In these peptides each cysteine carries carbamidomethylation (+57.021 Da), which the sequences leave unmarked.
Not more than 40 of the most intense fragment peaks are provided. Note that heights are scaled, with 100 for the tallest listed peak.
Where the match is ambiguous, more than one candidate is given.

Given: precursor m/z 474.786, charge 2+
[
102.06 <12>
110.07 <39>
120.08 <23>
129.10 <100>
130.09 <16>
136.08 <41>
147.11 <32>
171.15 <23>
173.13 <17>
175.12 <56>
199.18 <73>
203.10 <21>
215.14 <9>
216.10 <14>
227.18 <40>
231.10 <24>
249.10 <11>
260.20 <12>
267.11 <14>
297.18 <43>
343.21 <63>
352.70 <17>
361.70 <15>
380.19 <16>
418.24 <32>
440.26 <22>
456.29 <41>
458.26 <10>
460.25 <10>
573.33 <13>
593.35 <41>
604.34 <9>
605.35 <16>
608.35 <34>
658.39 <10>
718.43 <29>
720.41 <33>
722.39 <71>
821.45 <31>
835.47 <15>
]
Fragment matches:
| m/z | ion |
|---|---|
| 199.18 | a2 |
| 722.39 | y6 |
| 343.21 | y3 |
| 175.12 | y1 |
| 297.18 | y5^2 |
| 593.35 | y5 |
| 456.29 | y4 |
| 227.18 | b2 |
| 110.07 | imm. H |
| 418.24 | y7^2 |
| 352.70 | y6-18^2 |
| 380.19 | LEH internal |
| 361.70 | y6^2 |
| 835.47 | y7 |
| 267.11 | EH internal |
| 102.06 | imm. E |
| 249.10 | EH-18 internal |
Putative peptide: ILEHLPAR
Confidence: 99%
Chemical formula: C43H73N13O11
Explained intensity: 52%
Bonds covered: 6 of 7
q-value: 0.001
Source protein: Patatin-like phospholipase domain-containing protein 2 (Pnpla2, Q8BJ56)
Measured neutral mass: 947.557 Da
Order not shown by the fragments: P6-A7

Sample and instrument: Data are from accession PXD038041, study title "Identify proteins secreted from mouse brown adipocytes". Sample organism: Mus musculus. Recorded for this sample: strain: immortalized brown preadipocytes; material: conditioned medium of differentiated brown adipocytes; medium: serum-free medium, 24 h; extract: 3-kDa concentrated secreted proteins, in-gel tryptic digest. The protease here was trypsin. Instrument for these spectra: Q Exactive.